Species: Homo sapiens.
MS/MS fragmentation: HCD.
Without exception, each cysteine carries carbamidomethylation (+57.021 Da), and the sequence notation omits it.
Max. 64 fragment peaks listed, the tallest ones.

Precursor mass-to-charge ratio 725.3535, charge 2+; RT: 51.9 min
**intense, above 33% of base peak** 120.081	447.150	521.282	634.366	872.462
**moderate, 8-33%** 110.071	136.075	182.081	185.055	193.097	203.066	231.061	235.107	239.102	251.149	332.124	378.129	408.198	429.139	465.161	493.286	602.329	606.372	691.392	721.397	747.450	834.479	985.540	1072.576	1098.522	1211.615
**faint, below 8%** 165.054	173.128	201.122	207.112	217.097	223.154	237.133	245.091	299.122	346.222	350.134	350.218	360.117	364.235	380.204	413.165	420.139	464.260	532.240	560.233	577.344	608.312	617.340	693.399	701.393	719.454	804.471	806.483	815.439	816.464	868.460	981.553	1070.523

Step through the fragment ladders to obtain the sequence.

The neutral mass is 1448.692 Da for the 2+ precursor at m/z 725.3535.

y ladder (C-terminus first), start = water + proton (19.018):
y1 182.081: +163.063 = Y
y2 239.102: +57.021 = G
y ion 602.329: +363.227 = a gap of unknown composition
y ion 701.393: +99.064 = V
y ion 815.439: +114.046 = N
y ion 872.462: +57.023 = G
y ion 985.540: +113.078 = L/I
y ion 1072.576: +87.036 = S
The gap from the last y ion to the whole peptide (MH+) is 377.12, which corresponds to a gap of unknown composition

Here is the b series, read from the N-terminus and starting from a proton (1.007):
b2 231.061: +230.054 = a mass that would fit D + D
b3 378.129: +147.068 = F
b4 465.161: +87.032 = S
b ion 1098.522: +633.361 = a gap of unknown composition
Delta (MH+ - H2O - last b): 333.17 = a gap consistent with F + W

Between the cleavages of b 1098.522 and y 602.329, by the precursor mass: 250.14 = a gap consistent with H + L/I
Between the cleavages of b 1098.522 and y 239.102, by the precursor mass: 113.08 = L/I

Partial sequence: <gap 230.054>FSLGNV<gap 250.14>LGY. Leu and Ile weigh the same, so both are written L.

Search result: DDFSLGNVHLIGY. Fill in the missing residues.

Gap 230.054 -> DD (230.054)
Gap 250.14 -> HL (250.143)
The peptide's calculated mass is 1448.694 Da.

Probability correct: 99%
Explained peaks:
mz,ion
110.071,Imm-H
120.081,Imm-F
136.075,Imm-Y
173.128,int SL-CO
182.081,y1
201.122,int SL
203.066,a2
207.112,int FS-CO
217.097,int FS-H2O
223.154,int HL-CO
231.061,b2
235.107,int FS
237.133,int VH
239.102,y2
251.149,int HL
350.134,a3
350.218,int VHL
360.117,b3-H2O
364.235,int HLI
378.129,b3
408.198,int GNVH
447.150,b4-H2O
464.260,int NVHL
465.161,b4
560.233,b5-H2O
602.329,y5
701.393,y6
815.439,y7
872.462,y8
985.540,y9
1070.523,a10
1072.576,y10
1098.522,b10